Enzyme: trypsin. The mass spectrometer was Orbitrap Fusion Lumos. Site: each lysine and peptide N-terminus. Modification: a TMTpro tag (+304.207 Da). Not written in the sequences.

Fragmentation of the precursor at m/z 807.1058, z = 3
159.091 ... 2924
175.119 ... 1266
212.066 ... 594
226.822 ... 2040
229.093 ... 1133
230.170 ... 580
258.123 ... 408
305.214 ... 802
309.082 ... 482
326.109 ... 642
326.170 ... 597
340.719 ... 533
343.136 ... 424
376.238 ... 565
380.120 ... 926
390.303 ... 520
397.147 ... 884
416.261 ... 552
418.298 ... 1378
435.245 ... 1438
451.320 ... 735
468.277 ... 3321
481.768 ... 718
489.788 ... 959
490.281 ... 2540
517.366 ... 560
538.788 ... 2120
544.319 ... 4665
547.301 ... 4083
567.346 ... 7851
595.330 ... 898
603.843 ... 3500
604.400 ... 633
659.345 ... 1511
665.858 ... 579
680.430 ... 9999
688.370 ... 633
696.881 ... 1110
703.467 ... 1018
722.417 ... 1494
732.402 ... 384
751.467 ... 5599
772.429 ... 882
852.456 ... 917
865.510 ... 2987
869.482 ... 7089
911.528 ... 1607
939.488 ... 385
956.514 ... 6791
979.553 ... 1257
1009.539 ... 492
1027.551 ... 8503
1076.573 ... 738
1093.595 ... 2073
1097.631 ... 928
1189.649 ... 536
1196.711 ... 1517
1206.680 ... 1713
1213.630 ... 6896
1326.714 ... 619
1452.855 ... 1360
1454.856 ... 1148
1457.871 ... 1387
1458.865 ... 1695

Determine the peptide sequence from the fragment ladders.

Given a precursor m/z of 807.1058 and a charge of 3+, the neutral mass equals 2418.296 Da.

y series read C-terminus first; origin at water plus a proton (19.018):
y1 175.119: +156.101 = R
y3 416.261: +241.142 = possibly L/I + Q
y4 544.319: +128.058 = Q
y5 659.345: +115.026 = D
y6 772.429: +113.084 = L/I
y7 869.482: +97.053 = P
y8 956.514: +87.032 = S
y9 1027.551: +71.037 = A
y10 1213.630: +186.079 = W
y11 1326.714: +113.084 = L/I
Taking the last y ion from MH+ leaves 1092.59 = a gap of unknown composition

b-ion series, N-terminus onward, starting at 1.007 (a proton):
b1 468.277: +467.270 = Y with the terminal +304.21
b2 567.346: +99.069 = V
b3 680.430: +113.084 = L/I
b4 751.467: +71.037 = A
b5 865.510: +114.043 = N
b6 979.553: +114.043 = N
b7 1093.595: +114.042 = N
b8 1206.680: +113.085 = L/I

Sequence with mass gaps: YVLANNNLWASPLDQ(241.142 Da)R. L is written for L/I.

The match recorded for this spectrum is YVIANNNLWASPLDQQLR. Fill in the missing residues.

241.142 = QL (calculated 241.143)
The peptide's calculated mass is 2418.298 Da.

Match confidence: 0.99
Explained peaks: b3 (680.43), y9 (1027.55), b2 (567.35), y7 (869.48), y10 (1213.63), y8 (956.51), b4 (751.47), y4 (544.32), b1 (468.28), b5 (865.51), Imm-W (159.09), b7 (1093.60), b8 (1206.68), y5 (659.35), y7++ (435.25), y1 (175.12), b6 (979.55), int. NN (229.09), y7-NH3 (852.46), y6 (772.43), intact tag (305.21), b7-NH3 (1076.57), y11 (1326.71), int. PLD (326.17), y3 (416.26), b8-NH3 (1189.65), y9-H2O (1009.54), int. NNN (343.14), int. WA (258.12), y8-NH3 (939.49)
Likely interfering peptide: IVSVPVGEALLGR, 2+, precursor 807.50. Ions: b2 (517.37), b3 (604.40), b4 (703.47), y9 (911.53), y11 (1097.63)